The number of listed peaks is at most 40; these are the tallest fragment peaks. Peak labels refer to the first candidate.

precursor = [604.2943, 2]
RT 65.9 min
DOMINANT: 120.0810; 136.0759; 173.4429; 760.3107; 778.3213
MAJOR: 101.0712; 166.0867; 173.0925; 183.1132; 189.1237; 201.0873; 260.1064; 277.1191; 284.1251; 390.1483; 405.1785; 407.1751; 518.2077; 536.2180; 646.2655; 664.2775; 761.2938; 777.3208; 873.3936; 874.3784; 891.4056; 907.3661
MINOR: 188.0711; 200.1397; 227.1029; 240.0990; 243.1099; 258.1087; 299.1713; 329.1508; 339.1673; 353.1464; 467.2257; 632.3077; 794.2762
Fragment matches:
  189.12 y2 +VA
  260.11 b2 +QM
  407.18 b3 +F
  536.22 b4 +E
  664.28 b5 +Q
  778.32 b6 +N
  891.41 b7 +L
  299.17 y3-H2O
  390.15 b3-NH3
  518.21 b4-H2O
  646.27 b5-H2O
  760.31 b6-H2O
  761.29 b6-NH3
  873.39 b7-H2O
  874.38 b7-NH3
  101.07 a1
  240.10 internal EQ-H2O
  243.11 internal QN
  258.11 internal EQ
  277.12 internal FE
  405.18 internal FEQ
  120.08 imm(F)
Sequence: QMFEQNLQVA
ID confidence: almost certain
Mods: none; Molecular formula: C52H82N14O17S; Share of listed intensity explained: 61%; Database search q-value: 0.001; From protein: Exocyst complex component 3 (EXOC3, O60645); Residues: 430-439; Taxon: Homo sapiens; Measured neutral mass: 1206.574 Da; Residues the ladder does not order: Q1-M2, V9-A10

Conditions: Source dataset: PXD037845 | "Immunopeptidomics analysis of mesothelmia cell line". Species: Homo sapiens. These peptides were analyzed without prior protease digestion. Instrument | Orbitrap Fusion.